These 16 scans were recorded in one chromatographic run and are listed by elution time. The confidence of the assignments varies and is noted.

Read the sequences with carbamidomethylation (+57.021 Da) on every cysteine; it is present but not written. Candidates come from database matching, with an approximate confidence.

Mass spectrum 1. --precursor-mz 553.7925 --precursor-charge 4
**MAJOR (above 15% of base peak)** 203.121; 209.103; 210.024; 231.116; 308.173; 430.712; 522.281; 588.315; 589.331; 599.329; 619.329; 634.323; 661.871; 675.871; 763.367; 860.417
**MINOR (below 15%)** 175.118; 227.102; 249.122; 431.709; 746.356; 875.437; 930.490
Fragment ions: b2 209.103, int PE 227.102, b3 308.173, y7++ 430.712, b12++ 619.329, y5 634.323, b13++ 675.871, y6 763.367, y7 860.417
First choice: AHVIKSHHNVGGLPEEMNLK at M+2 (confidence 90%)
Modifications: none
Chemical formula: C96H156N30O28S
Calculated mass: 2209.1426 Da
Matched intensity: 58%
Bonds covered: 6 of 19
Neutral mass: 2211.141 Da (M+2 peak)
Residues the ladder does not order: A1-H2, I4-G12, E16-K20

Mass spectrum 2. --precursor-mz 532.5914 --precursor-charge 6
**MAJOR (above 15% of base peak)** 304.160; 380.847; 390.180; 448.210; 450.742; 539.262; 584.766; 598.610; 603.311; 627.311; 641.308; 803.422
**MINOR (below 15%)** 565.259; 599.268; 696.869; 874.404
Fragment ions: b10+++ 390.180, b8++ 448.210, y5 565.259, b10++ 584.766, y18+++ 598.610, b11++ 641.308, y8 874.404
First choice: SRGEGHRDICLIPSSAHGTNPATAHMAGMR at M+3 (confidence 60%)
Neutral mass: 3189.505 Da (M+3 peak)

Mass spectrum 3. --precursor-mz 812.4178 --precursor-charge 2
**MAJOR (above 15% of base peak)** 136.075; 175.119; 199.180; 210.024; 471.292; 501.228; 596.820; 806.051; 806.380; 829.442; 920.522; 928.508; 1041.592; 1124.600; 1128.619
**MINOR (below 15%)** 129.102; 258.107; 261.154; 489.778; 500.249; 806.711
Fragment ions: y1-H2O 129.102, imm. Y 136.075, int QQ(+0.98) 258.107, y3 261.154, y5 471.292, y8 829.442, y9 928.508, y10 1041.592, y11 1128.619
First choice: STGSYSLVTQQ(+0.98)PLGGK (confidence 45%); STGSYSLVTQ(+0.98)QPLGGK (confidence 40%)
Too few site-determining ions to place the modification firmly.
Neutral mass: 1622.821 Da

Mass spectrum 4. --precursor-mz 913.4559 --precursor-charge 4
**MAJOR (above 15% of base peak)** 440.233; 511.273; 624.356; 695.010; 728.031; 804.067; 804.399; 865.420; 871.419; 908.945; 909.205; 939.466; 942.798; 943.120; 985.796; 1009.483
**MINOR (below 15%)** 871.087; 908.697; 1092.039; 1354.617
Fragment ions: y4 440.233, y5 511.273, y6 624.356, b18+++ 695.010, b19+++ 728.031, b21+++ 804.067, b21+++ M+1 804.399, b23+++ 871.087, b23+++ M+1 871.419, prec-NH3++++ 908.697, prec-NH3++++ M+1 908.945, y9 939.466, y13 1354.617
First choice: KRPGMYTDTSRPNHLAQEVIDNSVDEALAGHAR at M+2 (confidence 80%); KRPGMYTDTSRPN(+0.98)HLAQEVIDNSVDEALAGHAR at M+1 (confidence 5%)
A deamidated peptide is hard to tell from a heavier isotope of the unmodified one.
Neutral mass: 3649.794 Da (M+2 peak)

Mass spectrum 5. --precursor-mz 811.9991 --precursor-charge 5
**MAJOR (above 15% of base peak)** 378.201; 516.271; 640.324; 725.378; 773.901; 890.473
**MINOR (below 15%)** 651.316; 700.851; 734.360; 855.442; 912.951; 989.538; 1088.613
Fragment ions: b3 378.201, y14+++ 516.271, y11++ 640.324, y13++ 725.378, b6 734.360, y14++ 773.901, y15++ 855.442, y16++ 912.951
First choice: TYLLQDEDGQITDAHSISAGLDYPGIGPEHAYLHEVK at M+3 (confidence 60%)
Neutral mass: 4054.959 Da (M+3 peak)

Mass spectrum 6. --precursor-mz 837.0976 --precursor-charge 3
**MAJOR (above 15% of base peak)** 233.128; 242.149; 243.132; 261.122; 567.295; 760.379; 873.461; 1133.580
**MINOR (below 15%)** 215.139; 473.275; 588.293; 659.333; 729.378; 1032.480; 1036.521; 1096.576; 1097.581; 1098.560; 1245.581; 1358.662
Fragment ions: a2 215.139, int PY-CO 233.128, b2 243.132, int PY 261.122, y5 473.275, y11++ 567.295, y6 588.293, y7 659.333, y8 760.379, y9 873.461, y10 1036.521, y11 1133.580
First choice: IELSSSQSTDVNLPYITADATGPK at M+2 (confidence 85%)
Modifications: none
Chemical formula: C108H175N27O41
Calculated mass: 2506.2439 Da
Matched intensity: 82%
Bonds covered: 8 of 23
Neutral mass: 2508.271 Da (M+2 peak)
Residues the ladder does not order: I1-E2, L3-L13, A20-K24

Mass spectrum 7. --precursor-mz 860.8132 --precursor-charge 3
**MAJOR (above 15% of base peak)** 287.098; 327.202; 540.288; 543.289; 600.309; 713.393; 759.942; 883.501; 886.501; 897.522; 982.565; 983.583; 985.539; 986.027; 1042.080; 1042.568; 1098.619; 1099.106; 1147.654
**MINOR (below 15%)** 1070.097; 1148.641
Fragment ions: b3 327.202, y6 543.289, y7 600.309, y8 713.393, y10 883.501, b8 897.522, y11 982.565
First choice: QVVRDVSLSIDSGQIVGLLGPNGAGK at M+1 (confidence 85%)
Modifications: none
Chemical formula: C111H191N33O37
Calculated mass: 2578.4079 Da
Matched intensity: 42%
Bonds covered: 7 of 25
Neutral mass: 2579.418 Da (M+1 peak)
Residues the ladder does not order: Q1-V3, R4-L8, S9-I15, G17-L18, P21-K26

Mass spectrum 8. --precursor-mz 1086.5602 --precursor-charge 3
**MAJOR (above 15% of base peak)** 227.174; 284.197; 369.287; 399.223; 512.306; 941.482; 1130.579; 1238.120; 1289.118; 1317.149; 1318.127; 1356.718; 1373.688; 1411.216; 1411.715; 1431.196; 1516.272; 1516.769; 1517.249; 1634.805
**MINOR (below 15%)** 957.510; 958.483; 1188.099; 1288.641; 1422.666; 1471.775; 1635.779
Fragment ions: b2 227.174, b3 284.197, int IGID 399.223, b5 512.306, y9-NH3 941.482, y18++ 957.510, y9 958.483, y21++ 1130.579, y23++ 1238.120, y24++ 1288.641, y25++ 1317.149, y13 1356.718, y26++ 1373.688, y27-NH3++ 1422.666, y27++ 1431.196, y14 1471.775, y29++ 1516.272, y29++ M+1 1516.769
First choice: IIGIDLGTTNSCVSILEN(+0.98)GNVKVIENAEGAR (confidence 85%)
Modifications: deamidation on N18
Chemical formula: C137H233N39O50S
Calculated mass: 3256.6609 Da
Precursor mass error: -0.7 ppm
Matched intensity: 71%
Bonds covered: 12 of 30
Neutral mass: 3256.659 Da
Residues the ladder does not order: T9-N10, S11-V13, S14-E17, G19-K22, V23-R31

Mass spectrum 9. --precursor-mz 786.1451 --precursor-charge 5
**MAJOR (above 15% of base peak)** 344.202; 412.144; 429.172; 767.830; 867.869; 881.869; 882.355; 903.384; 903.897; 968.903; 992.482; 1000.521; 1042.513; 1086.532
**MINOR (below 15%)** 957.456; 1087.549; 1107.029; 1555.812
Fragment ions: b3 344.202, y12++ 767.830, y14++ 867.869, b15++ 881.869, y15++ 903.384, y16++ 968.903, y9 1086.532
First choice: MVILMDDEDRENEGDIIMAAECCQPEHINFMAK at M+2 (confidence 30%); MVILMDDEDREN(+0.98)EGDIIMAAECCQPEHINFMAK at M+1 (confidence 25%)
A deamidated peptide is hard to tell from a heavier isotope of the unmodified one.
Neutral mass: 3925.689 Da (M+2 peak)

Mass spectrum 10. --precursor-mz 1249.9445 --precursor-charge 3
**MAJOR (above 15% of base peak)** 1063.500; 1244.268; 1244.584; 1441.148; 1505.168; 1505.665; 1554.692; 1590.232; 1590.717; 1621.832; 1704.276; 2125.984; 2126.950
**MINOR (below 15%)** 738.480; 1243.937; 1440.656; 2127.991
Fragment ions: b7 738.480, y19++ 1063.500, prec-NH3+++ 1243.937, prec-NH3+++ M+1 1244.268, y26++ 1440.656, y26++ M+1 1441.148, y27++ 1505.168, y27++ M+1 1505.665, y28++ 1554.692, y29++ 1590.232, b15 1621.832, y19 2125.984
First choice: KLVNLAVETGCDALHPGYGFLSENAELAEICAER at M+1 (confidence 60%)
Neutral mass: 3746.812 Da (M+1 peak)

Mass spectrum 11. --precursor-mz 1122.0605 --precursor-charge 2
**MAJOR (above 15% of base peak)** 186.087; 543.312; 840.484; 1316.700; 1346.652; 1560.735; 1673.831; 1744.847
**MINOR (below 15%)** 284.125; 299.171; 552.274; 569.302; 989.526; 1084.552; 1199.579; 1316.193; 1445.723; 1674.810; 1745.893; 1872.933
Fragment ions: b2 186.087, int PDA 284.125, b3 299.171, y5 543.312, b7-NH3 552.274, b7 569.302, y8 840.484, y10 1084.552, y11 1199.579, y12 1346.652, y13 1445.723, y14 1560.735, y15 1673.831, y16 1744.847, y18 1872.933
First choice: GQLAGAALDVFDDEPTVPDALK at M+1 (confidence 99%)
Modifications: none
Chemical formula: C99H156N24O35
Calculated mass: 2241.1165 Da
Matched intensity: 85%
Bonds covered: 12 of 21
Neutral mass: 2242.106 Da (M+1 peak)
Residues the ladder does not order: G1-Q2, G5-A6, D13-E14, P15-V17, P18-K22

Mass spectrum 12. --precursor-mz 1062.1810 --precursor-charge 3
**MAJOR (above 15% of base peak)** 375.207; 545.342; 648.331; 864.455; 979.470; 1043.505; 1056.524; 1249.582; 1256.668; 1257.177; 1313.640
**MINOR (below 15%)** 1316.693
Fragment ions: y5 545.342, y12++ 648.331, y8 864.455, y9 979.470, prec-NH3+++ 1056.524, y23++ 1249.582, y25++ 1313.640
First choice: KMEGLGAGEILLTSMDQDGMKN(+0.98)GFDLGVTR (confidence 60%)
Neutral mass: 3183.521 Da

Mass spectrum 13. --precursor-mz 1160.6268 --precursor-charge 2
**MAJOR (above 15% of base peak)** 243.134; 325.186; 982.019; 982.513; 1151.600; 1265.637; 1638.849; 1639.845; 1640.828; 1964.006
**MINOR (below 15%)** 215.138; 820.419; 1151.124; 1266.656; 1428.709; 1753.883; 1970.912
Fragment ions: a2 215.138, b2 243.134, int PLN 325.186, y16++ 982.019, y16++ M+1 982.513, y10 1265.637, y11 1428.709, y13 1638.849, y13 M+1 1639.845
First choice: ELLPLNPLYSEELKNYLNR at M+2 (confidence 65%); ELLPLN(+0.98)PLYSEELKNYLNR at M+1 (confidence 20%)
A deamidated peptide is hard to tell from a heavier isotope of the unmodified one.
Neutral mass: 2319.239 Da (M+2 peak)

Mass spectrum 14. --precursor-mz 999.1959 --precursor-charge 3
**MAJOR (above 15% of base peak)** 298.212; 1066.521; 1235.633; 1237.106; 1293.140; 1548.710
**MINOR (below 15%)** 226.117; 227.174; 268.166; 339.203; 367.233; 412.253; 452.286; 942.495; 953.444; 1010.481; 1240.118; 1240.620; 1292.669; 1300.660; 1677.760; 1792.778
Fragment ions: int PQ 226.117, int LL 227.174, b3 298.212, int PQI 339.203, int PQIL 452.286, y17++ 953.444, y19++ 1066.521, y22++ 1235.633, y23++ 1293.140, y14 1548.710, y15 1677.760, y16 1792.778
First choice: ALLLN(+0.98)PQILLLDEPTSAMDNTGEERLK (confidence 65%); ALLLNPQILLLDEPTSAMDNTGEERLK at M+1 (confidence 10%); ALLLNPQLLLLDEPTSAMDNTGEERLK at M+1 (confidence 10%)
Neutral mass: 2994.566 Da

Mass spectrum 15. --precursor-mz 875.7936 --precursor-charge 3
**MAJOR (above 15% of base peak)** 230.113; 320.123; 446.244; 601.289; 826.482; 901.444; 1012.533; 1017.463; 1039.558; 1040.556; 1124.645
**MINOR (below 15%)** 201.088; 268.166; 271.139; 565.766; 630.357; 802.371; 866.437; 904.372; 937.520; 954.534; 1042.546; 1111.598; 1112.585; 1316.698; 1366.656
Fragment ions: int AE 201.088, int TQ 230.113, int PVA 268.166, y4 446.244, y6 630.357, y8 826.482, b8 904.372, y9-NH3 937.520, y9 954.534, b9 1017.463, y11 1124.645
First choice: EMTQGEIDILAAEVGLQPVALPAMK at M+1 (confidence 90%)
Modifications: none
Chemical formula: C115H194N28O37S2
Calculated mass: 2623.3601 Da
Matched intensity: 54%
Bonds covered: 7 of 24
Neutral mass: 2624.359 Da (M+1 peak)
Residues the ladder does not order: E1-D8, L10-V14, G15-L16, P18-V19, A20-L21, P22-K25

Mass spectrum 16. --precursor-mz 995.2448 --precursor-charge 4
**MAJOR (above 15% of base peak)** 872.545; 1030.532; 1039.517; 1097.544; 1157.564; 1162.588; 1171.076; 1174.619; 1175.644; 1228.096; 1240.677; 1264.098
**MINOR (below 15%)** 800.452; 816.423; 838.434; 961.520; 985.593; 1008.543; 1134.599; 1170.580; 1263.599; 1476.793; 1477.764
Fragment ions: y7 816.423, b8 872.545, y9 1030.532, y19++ 1039.517, b30+++ 1097.544, y21++ 1170.580, y21++ M+1 1171.076, b11 1174.619, y22++ 1228.096, y11 1240.677, y23++ 1263.599, y23++ M+1 1264.098, y13 1476.793
First choice: AIQLHPLVCAAYNADFDGDQMAVHVPLTLEAQLEAR at M+1 (confidence 65%); AIQLHPLVCAAYN(+0.98)ADFDGDQMAVHVPLTLEAQLEAR (confidence 15%); AIQLHPLVCAAYNADFDGDQ(+0.98)MAVHVPLTLEAQLEAR (confidence 10%)
Neutral mass: 3976.950 Da (M+1 peak)

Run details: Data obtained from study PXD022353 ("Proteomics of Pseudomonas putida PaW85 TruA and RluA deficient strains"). This one is from Pseudomonas putida KT2440. Recorded for this sample: strain: PaW85 (KT2440 isogenic); material: whole cells; genotype: wild type; medium: M9 glucose + casamino acids; time: mid-log phase. Digestion: trypsin. For these measurements the instrument was LTQ Orbitrap XL.